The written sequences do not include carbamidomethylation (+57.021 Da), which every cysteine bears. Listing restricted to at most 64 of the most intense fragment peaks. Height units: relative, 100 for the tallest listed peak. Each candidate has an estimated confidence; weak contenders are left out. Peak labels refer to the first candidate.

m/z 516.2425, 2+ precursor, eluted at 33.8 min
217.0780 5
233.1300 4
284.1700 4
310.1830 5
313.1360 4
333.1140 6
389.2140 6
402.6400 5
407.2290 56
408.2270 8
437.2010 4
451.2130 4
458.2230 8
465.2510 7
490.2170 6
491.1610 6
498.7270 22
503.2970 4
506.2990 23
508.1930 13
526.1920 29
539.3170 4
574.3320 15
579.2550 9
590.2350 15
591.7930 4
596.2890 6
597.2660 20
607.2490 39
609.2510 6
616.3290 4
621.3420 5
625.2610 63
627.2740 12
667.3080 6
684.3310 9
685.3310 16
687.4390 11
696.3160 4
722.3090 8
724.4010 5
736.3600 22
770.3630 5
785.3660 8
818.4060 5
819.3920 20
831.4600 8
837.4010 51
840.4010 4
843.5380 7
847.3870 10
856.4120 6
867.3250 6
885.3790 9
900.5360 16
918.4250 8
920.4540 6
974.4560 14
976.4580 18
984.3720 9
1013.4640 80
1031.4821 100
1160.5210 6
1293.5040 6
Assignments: y3 +PYK = 407.2290; y4 +V = 506.2990; y6 +DD = 736.3600; y7 +T = 837.4010; y8 +H = 974.4560; b5 = 526.1920; b6 +V = 625.2610; b6^2 = 313.1360; b7 +P = 722.3090; b8 +Y = 885.3790; y7-H2O = 819.3920; b6-H2O = 607.2490; a6 = 597.2660; prec = 1031.4821
Match: GHTDDVPYK
Certainty: very strong
Monoisotopic mass: 1030.4720 Da
Error: -1.5 ppm
Share of listed intensity explained: 50%
Cleavages seen: 7 of 8
Protein match: Chemotaxis protein MotB (SAMN05444388_11065, A0A1M5SNU0)
Species: Flavobacterium johnsoniae
Precursor neutral mass: 1030.470 Da

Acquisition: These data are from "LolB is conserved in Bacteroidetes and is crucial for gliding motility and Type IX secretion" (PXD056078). The sample was obtained from Flavobacterium johnsoniae. Protein cleavage by trypsin. The instrument in this experiment was timsTOF Pro.